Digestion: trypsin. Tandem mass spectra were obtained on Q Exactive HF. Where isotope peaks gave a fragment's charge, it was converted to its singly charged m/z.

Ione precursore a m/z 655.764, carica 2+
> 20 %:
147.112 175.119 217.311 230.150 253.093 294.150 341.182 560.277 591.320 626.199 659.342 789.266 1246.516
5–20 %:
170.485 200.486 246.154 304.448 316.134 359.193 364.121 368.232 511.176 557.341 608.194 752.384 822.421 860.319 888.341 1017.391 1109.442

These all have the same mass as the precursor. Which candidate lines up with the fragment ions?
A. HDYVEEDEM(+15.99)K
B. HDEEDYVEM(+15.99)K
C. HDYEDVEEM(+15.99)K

Choice B, HDEEDYVEM(+15.99)K. A count of matched b and y ions gives 5 for A, 8 for B and 5 for C.

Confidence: confident
Annotation:
147.11: y1
230.15: y2-CH4SO
253.09: b2
294.15: y2
359.19: y3-CH4SO
364.12: b3-H2O
511.18: b4
608.19: b5-H2O
626.20: b5
789.27: b6
888.34: b7
1017.39: b8